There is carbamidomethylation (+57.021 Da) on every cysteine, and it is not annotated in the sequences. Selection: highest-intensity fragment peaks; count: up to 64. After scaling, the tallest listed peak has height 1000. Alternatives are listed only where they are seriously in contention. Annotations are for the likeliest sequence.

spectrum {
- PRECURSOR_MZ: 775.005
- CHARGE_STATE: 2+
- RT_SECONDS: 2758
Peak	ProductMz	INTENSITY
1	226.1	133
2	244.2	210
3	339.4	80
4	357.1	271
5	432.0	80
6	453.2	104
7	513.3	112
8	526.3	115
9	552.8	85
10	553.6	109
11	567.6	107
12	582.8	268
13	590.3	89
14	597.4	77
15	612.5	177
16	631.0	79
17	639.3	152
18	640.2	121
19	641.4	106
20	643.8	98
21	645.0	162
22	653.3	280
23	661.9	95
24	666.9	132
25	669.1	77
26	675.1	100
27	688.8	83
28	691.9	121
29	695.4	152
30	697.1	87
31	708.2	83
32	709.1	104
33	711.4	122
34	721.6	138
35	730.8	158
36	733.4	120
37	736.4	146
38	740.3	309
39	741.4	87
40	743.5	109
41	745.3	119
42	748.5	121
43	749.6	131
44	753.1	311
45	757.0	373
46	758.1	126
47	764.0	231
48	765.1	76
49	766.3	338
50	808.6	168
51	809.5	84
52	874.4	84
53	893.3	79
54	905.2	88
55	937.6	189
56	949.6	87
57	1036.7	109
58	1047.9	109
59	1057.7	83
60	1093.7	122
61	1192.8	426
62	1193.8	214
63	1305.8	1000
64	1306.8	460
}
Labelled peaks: {"y2": 244.2, "y5": 513.3, "y6": 612.5, "y11": 1192.8, "y12^2": 675.1, "b6": 695.4, "b7": 808.6, "b8": 937.6, "b9": 1036.7, "b10": 1093.7, "b12": 1305.8, "y2-H2O": 226.1, "y3 or b3": 357.1, "p-H2O^2": 766.3, "b7 M+1": 809.5, "y11 M+1": 1193.8, "b12 M+1": 1306.8}
Putative peptide: TVRPLKIEVGVLPK 99%
Elemental formula: C72H129N19O18; Share of listed intensity explained: 41%; Observed mass: 1547.995 Da

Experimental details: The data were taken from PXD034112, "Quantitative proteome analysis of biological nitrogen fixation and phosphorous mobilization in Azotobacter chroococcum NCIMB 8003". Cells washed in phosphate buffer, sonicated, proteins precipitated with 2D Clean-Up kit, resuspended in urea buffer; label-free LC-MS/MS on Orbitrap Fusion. Conditions of this sample: organism: Azotobacter chroococcum; strain: NCIMB 8003; material: cells. Proteolytic enzyme: trypsin. Note that the data were acquired on Orbitrap Fusion with CID fragmentation. Fragment tolerance: 0.5 m/z.